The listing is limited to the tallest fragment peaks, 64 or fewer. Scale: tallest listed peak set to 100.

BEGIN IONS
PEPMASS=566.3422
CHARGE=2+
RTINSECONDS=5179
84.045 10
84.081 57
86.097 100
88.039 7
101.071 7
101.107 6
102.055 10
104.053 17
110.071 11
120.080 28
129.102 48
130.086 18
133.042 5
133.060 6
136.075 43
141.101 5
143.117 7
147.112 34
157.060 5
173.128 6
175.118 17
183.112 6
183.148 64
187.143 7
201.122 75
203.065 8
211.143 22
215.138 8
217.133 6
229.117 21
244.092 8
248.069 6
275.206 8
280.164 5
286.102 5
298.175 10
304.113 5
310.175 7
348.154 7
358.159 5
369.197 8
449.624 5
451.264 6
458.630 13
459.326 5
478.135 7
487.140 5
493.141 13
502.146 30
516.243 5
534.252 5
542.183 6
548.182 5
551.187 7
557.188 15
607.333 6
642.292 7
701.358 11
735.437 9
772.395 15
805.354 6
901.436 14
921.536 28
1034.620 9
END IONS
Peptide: PLSVFEALKK (toss-up); alternatively PLSVFEAIKK (toss-up)
What each peak is (best match): 84.045 immonium E-H2O, 84.081 immonium K-NH3, 86.097 immonium L/I, 101.107 immonium K, 102.055 immonium E, 120.080 immonium F, 129.102 y(1)-H2O, 130.086 y(1)-NH3, 147.112 y(1), 183.148 a(2), 211.143 b(2), 275.206 y(2), 280.164 b(3)-H2O, 298.175 b(3), 348.154 internal-FEA, 459.326 y(4), 735.437 y(6), 921.536 y(8), 1034.620 y(9)

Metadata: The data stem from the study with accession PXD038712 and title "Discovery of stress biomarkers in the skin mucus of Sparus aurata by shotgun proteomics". Organism: Sparus aurata. Enzyme used for proteolysis: trypsin. Tandem mass spectra were obtained on Q Exactive.